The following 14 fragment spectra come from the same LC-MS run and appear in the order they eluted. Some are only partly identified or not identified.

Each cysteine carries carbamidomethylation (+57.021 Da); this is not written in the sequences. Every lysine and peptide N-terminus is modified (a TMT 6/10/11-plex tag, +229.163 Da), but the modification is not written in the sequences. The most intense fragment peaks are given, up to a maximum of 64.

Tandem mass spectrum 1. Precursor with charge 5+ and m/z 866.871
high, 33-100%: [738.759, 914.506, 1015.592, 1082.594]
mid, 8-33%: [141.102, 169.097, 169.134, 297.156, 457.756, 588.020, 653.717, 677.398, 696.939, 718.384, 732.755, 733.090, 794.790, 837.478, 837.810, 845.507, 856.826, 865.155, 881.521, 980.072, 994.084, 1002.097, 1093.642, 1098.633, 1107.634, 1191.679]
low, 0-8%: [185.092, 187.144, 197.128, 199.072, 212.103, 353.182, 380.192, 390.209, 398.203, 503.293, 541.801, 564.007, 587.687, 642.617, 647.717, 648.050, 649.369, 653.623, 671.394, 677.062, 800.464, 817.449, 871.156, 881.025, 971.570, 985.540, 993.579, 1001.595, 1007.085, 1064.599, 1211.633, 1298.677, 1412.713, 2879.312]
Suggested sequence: RVEIQM[Oxidation]PKPAEAPTAPSPAQTLENSEPAPVSQLQSR selected as M+1
Estimated confidence: 55%
Other candidates: RVEIQMPKP[Oxidation]AEAPTAPSPAQTLENSEPAPVSQLQSR selected as M+1, probability 5%; RVEIQMPKPAEAPTAPSP[Oxidation]AQTLENSEPAPVSQLQSR selected as M+1, probability 5%; RVEIQMP[Oxidation]KPAEAPTAPSPAQTLENSEPAPVSQLQSR selected as M+1, probability 5%; anything else, probability 30%
The site of the modification is ambiguous.
Neutral mass: 4329.319 Da (M+1 peak)
Annotation (top candidate):
390.209 y3
503.293 y4
718.384 y6
817.449 y7
914.506 y8
457.756 y8++
985.540 y9
1082.594 y10
541.801 y10++
1211.633 y11
1298.677 y12
1412.713 y13
297.156 internal-PAQ
353.182 internal-APSP
398.203 internal-PAQT

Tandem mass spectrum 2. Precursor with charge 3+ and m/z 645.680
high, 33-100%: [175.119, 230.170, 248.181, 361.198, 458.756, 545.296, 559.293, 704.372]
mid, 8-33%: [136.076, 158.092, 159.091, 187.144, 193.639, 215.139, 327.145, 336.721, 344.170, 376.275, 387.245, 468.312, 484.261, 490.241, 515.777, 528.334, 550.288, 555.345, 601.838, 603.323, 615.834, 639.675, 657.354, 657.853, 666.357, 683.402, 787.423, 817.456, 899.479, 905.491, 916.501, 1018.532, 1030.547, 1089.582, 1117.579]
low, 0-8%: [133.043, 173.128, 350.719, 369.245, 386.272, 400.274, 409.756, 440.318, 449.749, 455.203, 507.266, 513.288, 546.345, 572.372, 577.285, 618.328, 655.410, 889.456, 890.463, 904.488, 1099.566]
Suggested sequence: RVSQTDNSITLEWR selected as M+1
Estimated confidence: 99%
Protein: Tenascin (TNC, P24821) | Taxon: Homo sapiens | Neutral mass: 1934.018 Da (M+1 peak)
Annotation:
175.119 y1
361.198 y2
490.241 y3
603.323 y4
704.372 y5
817.456 y6
904.488 y7
1018.532 y8
386.272 b1
193.639 b1++
572.372 b3
350.719 b4++
916.501 b6
458.756 b6++
1030.547 b7
515.777 b7++
1117.579 b8
559.293 b8++
615.834 b9++
666.357 b10++
787.423 b12++
158.092 y1-NH3
344.170 y2-NH3
468.312 b2-NH3
555.345 b3-NH3
683.402 b4-NH3
899.479 b6-NH3
449.749 b6-H2O++
507.266 b7-NH3++
1099.566 b8-H2O
550.288 b8-H2O++
657.354 b10-H2O++
1089.582 a8
639.675 precursor-NH3+++
187.144 internal-IT-CO
215.139 internal-IT
159.091 Imm-W
230.170 tag ion
657.853 b10-H2O++ isotope
905.491 y7 isotope

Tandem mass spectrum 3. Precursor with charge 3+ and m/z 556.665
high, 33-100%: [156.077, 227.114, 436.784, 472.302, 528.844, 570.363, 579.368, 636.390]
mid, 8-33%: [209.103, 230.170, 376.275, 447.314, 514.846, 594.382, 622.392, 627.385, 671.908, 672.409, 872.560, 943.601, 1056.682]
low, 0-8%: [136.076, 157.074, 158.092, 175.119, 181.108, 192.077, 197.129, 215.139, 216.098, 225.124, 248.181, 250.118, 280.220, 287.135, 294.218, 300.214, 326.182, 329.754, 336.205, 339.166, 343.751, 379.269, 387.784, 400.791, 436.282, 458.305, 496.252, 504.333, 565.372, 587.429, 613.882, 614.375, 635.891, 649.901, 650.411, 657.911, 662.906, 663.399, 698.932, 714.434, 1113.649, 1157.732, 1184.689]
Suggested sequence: KVADALTNAVAH
Estimated confidence: 99%
Protein: Hemoglobin subunit alpha (HBA1, P69905) | Taxon: Homo sapiens | Neutral mass: 1666.973 Da | Termini: one end was not made by the enzyme
Annotation:
156.077 y1
227.114 y2
326.182 y3
587.429 b1
294.218 b1++
343.751 b2++
379.269 b3++
872.560 b4
436.784 b4++
943.601 b5
472.302 b5++
1056.682 b6
528.844 b6++
1157.732 b7
579.368 b7++
636.390 b8++
671.908 b9++
209.103 y2-H2O
570.363 b7-H2O++
627.385 b8-H2O++
662.906 b9-H2O++
663.399 b9-NH3++
197.129 internal-LT-H2O
215.139 internal-LT
216.098 internal-TN
287.135 internal-TNA
230.170 tag ion
672.409 b9++ isotope

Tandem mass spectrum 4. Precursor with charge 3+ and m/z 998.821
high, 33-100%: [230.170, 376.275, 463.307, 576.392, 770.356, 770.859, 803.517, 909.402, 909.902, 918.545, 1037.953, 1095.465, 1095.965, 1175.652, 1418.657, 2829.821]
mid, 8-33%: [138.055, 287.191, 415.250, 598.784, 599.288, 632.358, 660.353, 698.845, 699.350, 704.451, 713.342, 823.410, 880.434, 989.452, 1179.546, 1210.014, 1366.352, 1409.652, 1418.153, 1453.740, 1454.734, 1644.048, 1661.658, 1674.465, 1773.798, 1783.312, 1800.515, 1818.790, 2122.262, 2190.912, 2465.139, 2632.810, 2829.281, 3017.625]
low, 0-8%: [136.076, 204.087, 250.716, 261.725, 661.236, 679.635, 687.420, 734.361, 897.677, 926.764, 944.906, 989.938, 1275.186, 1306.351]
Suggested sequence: GQSGTYGCRVEDYDAADDVQLSK selected as M+2
Estimated confidence: 99%
Protein: Basal cell adhesion molecule (BCAM, P50895) | Taxon: Homo sapiens | Neutral mass: 2993.441 Da (M+2 peak)
Annotation:
376.275 y1
463.307 y2
576.392 y3
704.451 y4
803.517 y5
918.545 y6
1175.652 y9
1453.740 y11
287.191 b1
415.250 b2
660.353 b5
823.410 b6
880.434 b7
598.784 b9++
770.356 b12++
909.402 b14++
1037.953 b17++
1095.465 b18++
687.420 y4-NH3
1179.546 b9-NH3
632.358 a5
136.076 Imm-Y
230.170 tag ion
599.288 b9++ isotope
770.859 b12++ isotope
909.902 b14++ isotope
1095.965 b18++ isotope
1454.734 y11 isotope

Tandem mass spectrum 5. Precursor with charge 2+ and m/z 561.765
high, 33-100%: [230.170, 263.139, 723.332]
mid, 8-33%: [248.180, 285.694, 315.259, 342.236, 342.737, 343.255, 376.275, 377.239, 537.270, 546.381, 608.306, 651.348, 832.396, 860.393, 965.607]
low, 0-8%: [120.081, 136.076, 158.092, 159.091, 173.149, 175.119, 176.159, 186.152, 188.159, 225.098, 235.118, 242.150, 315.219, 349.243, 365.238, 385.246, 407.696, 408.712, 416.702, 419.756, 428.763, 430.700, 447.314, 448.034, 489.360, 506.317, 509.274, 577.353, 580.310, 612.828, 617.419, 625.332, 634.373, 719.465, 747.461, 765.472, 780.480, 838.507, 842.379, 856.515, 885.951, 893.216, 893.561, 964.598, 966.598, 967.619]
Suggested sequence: FCADHPF
Estimated confidence: 85%
Other candidates: anything else, probability 15%
Neutral mass: 1121.515 Da | Termini: one end was not made by the enzyme
Annotation:
263.139 y2
377.239 b1
537.270 b2
608.306 b3
723.332 b4
860.393 b5
430.700 b5++
842.379 b5-H2O
349.243 a1
509.274 a2
580.310 a3
832.396 a5
235.118 internal-HP
120.081 Imm-F
230.170 tag ion

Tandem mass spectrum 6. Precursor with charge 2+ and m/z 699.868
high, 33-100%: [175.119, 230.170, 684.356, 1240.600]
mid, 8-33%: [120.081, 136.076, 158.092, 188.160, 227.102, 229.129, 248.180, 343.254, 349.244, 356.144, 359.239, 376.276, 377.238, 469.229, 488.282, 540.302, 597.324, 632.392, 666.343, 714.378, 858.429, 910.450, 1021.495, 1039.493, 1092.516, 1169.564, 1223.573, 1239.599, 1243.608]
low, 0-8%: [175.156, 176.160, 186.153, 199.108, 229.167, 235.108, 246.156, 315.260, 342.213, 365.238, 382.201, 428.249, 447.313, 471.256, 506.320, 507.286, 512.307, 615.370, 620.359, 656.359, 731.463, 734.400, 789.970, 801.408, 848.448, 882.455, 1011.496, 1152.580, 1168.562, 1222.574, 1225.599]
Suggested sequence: FYGSPEELAR selected as M+1
Estimated confidence: 99%
Protein: Diamine oxidase [copper-containing] (AOC1, P19801) | Taxon: Homo sapiens | Neutral mass: 1397.721 Da (M+1 peak)
Annotation:
175.119 y1
246.156 y2
359.239 y3
488.282 y4
714.378 y6
801.408 y7
858.429 y8
1021.495 y9
377.238 b1
540.302 b2
597.324 b3
684.356 b4
910.450 b6
1039.493 b7
1152.580 b8
158.092 y1-NH3
229.129 y2-NH3
342.213 y3-NH3
471.256 y4-NH3
666.343 b4-H2O
349.244 a1
512.307 a2
656.359 a4
882.455 a6
1011.496 a7
199.108 internal-PE-CO
227.102 internal-PE
356.144 internal-PEE
469.229 internal-PEEL
120.081 Imm-F
136.076 Imm-Y
230.170 tag ion

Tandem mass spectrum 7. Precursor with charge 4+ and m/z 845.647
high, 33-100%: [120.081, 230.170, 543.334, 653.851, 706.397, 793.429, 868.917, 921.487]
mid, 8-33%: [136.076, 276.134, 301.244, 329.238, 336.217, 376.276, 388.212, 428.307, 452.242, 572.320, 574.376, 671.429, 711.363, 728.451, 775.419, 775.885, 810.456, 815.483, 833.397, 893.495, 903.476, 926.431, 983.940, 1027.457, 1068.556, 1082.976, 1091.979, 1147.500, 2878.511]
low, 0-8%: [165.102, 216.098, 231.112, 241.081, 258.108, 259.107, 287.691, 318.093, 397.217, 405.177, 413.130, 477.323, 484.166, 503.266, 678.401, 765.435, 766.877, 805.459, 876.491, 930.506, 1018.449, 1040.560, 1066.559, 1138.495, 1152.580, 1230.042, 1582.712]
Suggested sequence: VVDYSQFQESDDADEDYGRDSGPPTK selected as M+1
Estimated confidence: 98%
Protein: Nuclear ubiquitous casein and cyclin-dependent kinase substrate 1 (NUCKS1, Q9H1E3) | Taxon: Homo sapiens | Neutral mass: 3378.559 Da (M+1 peak)
Annotation:
376.276 y1
477.323 y2
574.376 y3
287.691 y3++
671.429 y4
336.217 y4++
728.451 y5
815.483 y6
930.506 y7
572.320 y9++
653.851 y10++
711.363 y11++
775.885 y12++
833.397 y13++
868.917 y14++
926.431 y15++
983.940 y16++
1027.457 y17++
1091.979 y18++
329.238 b1
428.307 b2
543.334 b3
706.397 b4
793.429 b5
921.487 b6
1068.556 b7
766.877 y12-H2O++
1018.449 y17-H2O++
1082.976 y18-H2O++
1147.500 y19-NH3++
775.419 b5-H2O
903.476 b6-H2O
301.244 a1
678.401 a4
765.435 a5
893.495 a6
1040.560 a7
216.098 internal-SQ
258.108 internal-QE
276.134 internal-QF
318.093 internal-SDD
405.177 internal-FQE
120.081 Imm-F
136.076 Imm-Y
230.170 tag ion

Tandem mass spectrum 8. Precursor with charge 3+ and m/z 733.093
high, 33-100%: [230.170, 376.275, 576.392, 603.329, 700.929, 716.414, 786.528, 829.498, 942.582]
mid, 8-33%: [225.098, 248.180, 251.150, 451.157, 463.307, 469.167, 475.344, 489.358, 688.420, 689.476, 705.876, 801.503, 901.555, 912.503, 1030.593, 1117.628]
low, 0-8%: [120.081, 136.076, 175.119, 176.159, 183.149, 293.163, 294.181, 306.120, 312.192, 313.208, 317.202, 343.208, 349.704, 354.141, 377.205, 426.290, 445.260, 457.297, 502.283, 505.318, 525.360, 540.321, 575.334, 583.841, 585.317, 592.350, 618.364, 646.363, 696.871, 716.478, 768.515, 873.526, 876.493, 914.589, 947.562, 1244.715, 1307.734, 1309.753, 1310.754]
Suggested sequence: SQGTLIIHSEDPLTVK selected as M+1
Estimated confidence: 99%
Protein: Cordon-bleu protein-like 1 (COBLL1, Q53SF7) | Taxon: Homo sapiens | Neutral mass: 2196.257 Da (M+1 peak)
Annotation:
376.275 y1
475.344 y2
576.392 y3
689.476 y4
786.528 y5
901.555 y6
1030.593 y7
1117.628 y8
317.202 b1
445.260 b2
502.283 b3
603.329 b4
716.414 b5
829.498 b6
942.582 b7
540.321 b8++
583.841 b9++
705.876 b11++
768.515 y5-H2O
585.317 b4-H2O
696.871 b11-H2O++
575.334 a4
688.420 a5
801.503 a6
914.589 a7
225.098 internal-HS
251.150 internal-IH
294.181 internal-PLT-H2O
312.192 internal-PLT
354.141 internal-HSE
469.167 internal-HSED
230.170 tag ion

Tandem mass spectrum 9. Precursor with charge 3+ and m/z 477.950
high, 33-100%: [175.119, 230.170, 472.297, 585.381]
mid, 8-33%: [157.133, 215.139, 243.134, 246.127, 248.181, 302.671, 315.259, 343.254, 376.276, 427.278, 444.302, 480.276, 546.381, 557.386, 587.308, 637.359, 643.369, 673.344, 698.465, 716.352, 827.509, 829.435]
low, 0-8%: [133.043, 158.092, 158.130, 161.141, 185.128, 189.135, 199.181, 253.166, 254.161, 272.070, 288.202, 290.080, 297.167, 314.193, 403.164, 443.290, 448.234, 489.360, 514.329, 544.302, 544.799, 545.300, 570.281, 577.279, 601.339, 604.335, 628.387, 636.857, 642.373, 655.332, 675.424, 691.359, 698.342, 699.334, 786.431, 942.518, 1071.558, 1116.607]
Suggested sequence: LELLECIRR selected as M+1
Estimated confidence: 99%
Protein: Branched-chain-amino-acid aminotransferase, mitochondrial (BCAT2, O15382) | Taxon: Homo sapiens | Neutral mass: 1430.828 Da (M+1 peak)
Annotation:
175.119 y1
444.302 y3
604.335 y4
302.671 y4++
480.276 y7++
544.799 y8++
343.254 b1
472.297 b2
585.381 b3
698.465 b4
827.509 b5
158.092 y1-NH3
314.193 y2-NH3
427.278 y3-NH3
587.308 y4-NH3
716.352 y5-NH3
829.435 y6-NH3
942.518 y7-NH3
1071.558 y8-NH3
315.259 a1
557.386 a3
215.139 internal-EL-CO
243.134 internal-EL
272.070 internal-EC-H2O
290.080 internal-EC
403.164 internal-LEC
133.043 Imm-C(cam)
230.170 tag ion
545.300 y8++ isotope

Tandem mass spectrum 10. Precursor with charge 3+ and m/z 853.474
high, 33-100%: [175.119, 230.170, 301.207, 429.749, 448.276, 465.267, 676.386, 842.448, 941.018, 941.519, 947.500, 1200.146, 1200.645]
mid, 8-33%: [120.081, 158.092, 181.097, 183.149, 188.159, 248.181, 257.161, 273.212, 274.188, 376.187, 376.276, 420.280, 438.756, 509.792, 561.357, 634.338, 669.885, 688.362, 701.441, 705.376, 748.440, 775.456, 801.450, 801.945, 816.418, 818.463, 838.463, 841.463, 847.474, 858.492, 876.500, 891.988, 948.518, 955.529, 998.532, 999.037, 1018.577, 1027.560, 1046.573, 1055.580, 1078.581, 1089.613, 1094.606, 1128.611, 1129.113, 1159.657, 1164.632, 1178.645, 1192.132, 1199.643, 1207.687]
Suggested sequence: AFIDVTAAAENIRLPNAGTQVR selected as M+2
Estimated confidence: 99%
Protein: Integrin alpha-6 (ITGA6, P23229) | Taxon: Homo sapiens | Neutral mass: 2557.400 Da (M+2 peak)
Annotation:
175.119 y1
274.188 y2
842.448 y8
955.529 y9
669.885 y12++
941.018 y18++
998.532 y19++
1128.611 y21++
301.207 b1
448.276 b2
561.357 b3
676.386 b4
775.456 b5
876.500 b6
1018.577 b8
1089.613 b9
801.450 b13++
1027.560 b18++
158.092 y1-NH3
257.161 y2-NH3
1094.606 y10-NH3
1207.687 y11-NH3
858.492 b6-H2O
1200.645 b10-H2O
273.212 a1
420.280 a2
376.187 internal-FID
120.081 Imm-F
230.170 tag ion
941.519 y18++ isotope
999.037 y19++ isotope
1129.113 y21++ isotope

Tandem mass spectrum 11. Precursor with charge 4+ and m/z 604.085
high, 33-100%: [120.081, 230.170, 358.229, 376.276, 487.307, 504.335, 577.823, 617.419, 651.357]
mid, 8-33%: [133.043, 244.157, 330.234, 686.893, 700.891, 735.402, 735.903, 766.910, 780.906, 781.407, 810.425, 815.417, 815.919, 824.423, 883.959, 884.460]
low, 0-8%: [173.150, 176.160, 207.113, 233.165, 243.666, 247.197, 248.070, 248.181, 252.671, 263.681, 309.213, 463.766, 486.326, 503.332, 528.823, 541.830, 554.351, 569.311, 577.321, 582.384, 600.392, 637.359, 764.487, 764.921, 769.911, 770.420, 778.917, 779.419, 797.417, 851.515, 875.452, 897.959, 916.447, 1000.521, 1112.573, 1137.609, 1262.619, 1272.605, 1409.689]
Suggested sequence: QPVSERLDFVCSFLQK selected as M+2
Estimated confidence: 99%
Protein: Nuclear mitotic apparatus protein 1 (NUMA1, Q14980) | Taxon: Homo sapiens | Neutral mass: 2412.311 Da (M+2 peak)
Annotation:
376.276 y1
504.335 y2
252.671 y2++
617.419 y3
309.213 y3++
764.487 y4
851.515 y5
358.229 b1
554.351 b3
770.420 b5
463.766 b6++
577.823 b8++
651.357 b9++
700.891 b10++
780.906 b11++
824.423 b12++
897.959 b13++
486.326 y2-H2O
487.307 y2-NH3
244.157 y2-NH3++
600.392 y3-NH3
1137.609 b8-NH3
569.311 b8-NH3++
815.417 b12-H2O++
330.234 a1
248.070 internal-CS
120.081 Imm-F
133.043 Imm-C(cam)
230.170 tag ion
781.407 b11++ isotope
815.919 b12-H2O++ isotope

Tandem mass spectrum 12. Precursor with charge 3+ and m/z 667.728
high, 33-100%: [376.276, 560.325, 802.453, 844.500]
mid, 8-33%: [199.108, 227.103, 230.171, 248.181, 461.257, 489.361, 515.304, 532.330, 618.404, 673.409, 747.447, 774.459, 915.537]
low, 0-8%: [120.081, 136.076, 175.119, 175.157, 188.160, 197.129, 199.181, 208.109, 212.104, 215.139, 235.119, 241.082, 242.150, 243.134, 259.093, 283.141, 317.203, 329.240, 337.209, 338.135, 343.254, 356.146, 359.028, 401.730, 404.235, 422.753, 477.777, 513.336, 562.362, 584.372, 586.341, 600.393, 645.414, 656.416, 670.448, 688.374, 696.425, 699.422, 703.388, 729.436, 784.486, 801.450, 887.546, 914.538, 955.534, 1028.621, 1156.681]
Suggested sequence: SSGVLEILQPEEIK selected as M+1
Estimated confidence: 99%
Protein: Ephexin-1 (NGEF, Q8N5V2) | Taxon: Homo sapiens | Neutral mass: 2000.162 Da (M+1 peak)
Annotation:
376.276 y1
489.361 y2
618.404 y3
747.447 y4
844.500 y5
422.753 y5++
317.203 b1
404.235 b2
461.257 b3
560.325 b4
673.409 b5
802.453 b6
915.537 b7
1028.621 b8
1156.681 b9
600.393 y3-H2O
729.436 y4-H2O
955.534 y6-NH3
477.777 y6-H2O++
532.330 a4
645.414 a5
774.459 a6
887.546 a7
199.108 internal-PE-CO
215.139 internal-LE-CO
227.103 internal-PE
241.082 internal-EE-H2O
242.150 internal-LQ
243.134 internal-LE
259.093 internal-EE
338.135 internal-PEE-H2O
356.146 internal-PEE
230.171 tag ion

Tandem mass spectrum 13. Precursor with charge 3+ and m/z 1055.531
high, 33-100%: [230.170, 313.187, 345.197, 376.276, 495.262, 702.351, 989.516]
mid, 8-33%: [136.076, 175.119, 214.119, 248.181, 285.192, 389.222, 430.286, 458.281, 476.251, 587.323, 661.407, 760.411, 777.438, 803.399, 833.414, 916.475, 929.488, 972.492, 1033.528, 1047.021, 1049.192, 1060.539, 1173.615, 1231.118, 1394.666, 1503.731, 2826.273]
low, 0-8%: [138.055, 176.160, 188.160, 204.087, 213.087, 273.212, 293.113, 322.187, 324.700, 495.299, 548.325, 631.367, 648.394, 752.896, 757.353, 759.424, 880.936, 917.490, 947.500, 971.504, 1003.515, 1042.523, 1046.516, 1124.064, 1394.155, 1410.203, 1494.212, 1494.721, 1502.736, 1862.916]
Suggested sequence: DIEDTLSGIQ[Deamidated]TAGCGSTFFRDLGDK selected as M+2
Estimated confidence: 90%
Protein: Calcium uptake protein 2, mitochondrial (MICU2, Q8IYU8) | Taxon: Homo sapiens | Neutral mass: 3163.571 Da (M+2 peak)
Annotation:
376.276 y1
548.325 y3
661.407 y4
1231.118 y21++
345.197 b1
458.281 b2
587.323 b3
702.351 b4
803.399 b5
916.475 b6
1003.515 b7
1060.539 b8
1173.615 b9
1394.155 b24++
1042.523 b8-H2O
430.286 a2
1049.192 precursor-NH3+++
230.170 tag ion
1394.666 b24++ isotope

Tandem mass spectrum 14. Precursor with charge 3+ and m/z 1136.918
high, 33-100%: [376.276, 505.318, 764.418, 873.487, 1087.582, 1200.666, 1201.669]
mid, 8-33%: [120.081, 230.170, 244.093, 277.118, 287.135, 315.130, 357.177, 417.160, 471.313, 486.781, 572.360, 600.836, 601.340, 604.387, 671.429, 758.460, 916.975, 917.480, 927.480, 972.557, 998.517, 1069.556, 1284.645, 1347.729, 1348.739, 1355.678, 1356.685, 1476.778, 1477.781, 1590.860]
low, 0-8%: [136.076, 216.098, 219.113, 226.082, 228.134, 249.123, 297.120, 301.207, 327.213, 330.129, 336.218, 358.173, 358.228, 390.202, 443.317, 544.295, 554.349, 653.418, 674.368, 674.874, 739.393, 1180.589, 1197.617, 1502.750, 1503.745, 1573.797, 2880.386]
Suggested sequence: AGLTVSDVDIFEINEAFASQAAYCVEK selected as M+3
Estimated confidence: 99%
Protein: 3-ketoacyl-CoA thiolase, peroxisomal (ACAA1, P09110) | Taxon: Homo sapiens | Neutral mass: 3407.732 Da (M+3 peak)
Annotation:
376.276 y1
505.318 y2
604.387 y3
764.418 y4
927.480 y5
998.517 y6
1069.556 y7
1197.617 y8
1284.645 y9
1355.678 y10
1502.750 y11
1573.797 y12
301.207 b1
358.228 b2
471.313 b3
572.360 b4
671.429 b5
758.460 b6
873.487 b7
972.557 b8
1087.582 b9
1200.666 b10
1347.729 b11
1476.778 b12
1180.589 y8-NH3
554.349 b4-H2O
653.418 b5-H2O
443.317 a3
216.098 internal-SQ
219.113 internal-AF
226.082 internal-NE-H2O
228.134 internal-IN
244.093 internal-NE
249.123 internal-FE-CO
277.118 internal-FE
287.135 internal-ASQ
297.120 internal-NEA-H2O
315.130 internal-NEA
330.129 internal-DVD
357.177 internal-EIN
358.173 internal-ASQA
390.202 internal-IFE
417.160 internal-SDVD
120.081 Imm-F
136.076 Imm-Y
230.170 tag ion
1201.669 b10 isotope
1348.739 b11 isotope
1356.685 y10 isotope
1477.781 b12 isotope
1503.745 y11 isotope

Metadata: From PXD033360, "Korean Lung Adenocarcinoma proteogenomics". The sample was sourced from Homo sapiens. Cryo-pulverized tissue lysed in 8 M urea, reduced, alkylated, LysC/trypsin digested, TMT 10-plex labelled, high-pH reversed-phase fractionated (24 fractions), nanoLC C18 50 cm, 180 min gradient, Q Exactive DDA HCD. Sample conditions: material: lung tissue; clinical group: never-smoker lung adenocarcinoma without EGFR or ALK alteration; extract: tryptic peptides, high-pH reversed-phase fraction, global proteome; fraction: 16. The enzyme used for digestion was trypsin. Measured on Q Exactive (HCD).